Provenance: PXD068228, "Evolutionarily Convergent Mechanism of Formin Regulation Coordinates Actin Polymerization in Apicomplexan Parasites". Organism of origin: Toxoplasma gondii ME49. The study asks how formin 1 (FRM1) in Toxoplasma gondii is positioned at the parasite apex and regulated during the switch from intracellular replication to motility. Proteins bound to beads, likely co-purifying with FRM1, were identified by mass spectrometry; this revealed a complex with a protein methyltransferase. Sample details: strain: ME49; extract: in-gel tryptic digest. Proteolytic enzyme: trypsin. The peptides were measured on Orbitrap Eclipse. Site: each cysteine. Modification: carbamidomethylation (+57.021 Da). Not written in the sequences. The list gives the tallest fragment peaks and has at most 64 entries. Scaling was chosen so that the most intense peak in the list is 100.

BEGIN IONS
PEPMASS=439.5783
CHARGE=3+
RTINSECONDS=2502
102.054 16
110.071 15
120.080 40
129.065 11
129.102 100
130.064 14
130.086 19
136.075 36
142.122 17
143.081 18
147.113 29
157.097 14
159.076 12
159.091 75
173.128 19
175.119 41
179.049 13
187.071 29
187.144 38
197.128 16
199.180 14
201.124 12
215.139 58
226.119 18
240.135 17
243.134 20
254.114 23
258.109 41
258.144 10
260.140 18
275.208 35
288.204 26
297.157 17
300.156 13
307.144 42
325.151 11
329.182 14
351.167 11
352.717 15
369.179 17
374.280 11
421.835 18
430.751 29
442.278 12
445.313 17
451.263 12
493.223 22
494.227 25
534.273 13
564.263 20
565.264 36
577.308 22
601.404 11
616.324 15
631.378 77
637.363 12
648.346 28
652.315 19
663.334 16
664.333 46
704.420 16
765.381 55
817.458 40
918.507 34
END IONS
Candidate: IEGVTWGEAVKK (99%)
PTMs: none | Monoisotopic mass: 1315.7136 Da | Bond coverage: 9 of 11 | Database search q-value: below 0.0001 | From protein: EF-1 guanine nucleotide exchange domain-containing protein (TGME49_226410, S8EUM4) | Protein positions: 242-253 | Order not fixed by the main ion series: I1-E2, G7-E8
Assignments:
102.054 → imm(E)
129.102 → y1-H2O
130.086 → y1-NH3
147.113 → y1
159.091 → imm(W)
215.139 → a2
240.135 → int GVT-H2O
243.134 → b2
258.109 → int GEA
258.144 → int GVT
275.208 → y2
300.156 → b3
374.280 → y3
445.313 → y4
631.378 → y6
817.458 → y7
918.507 → y8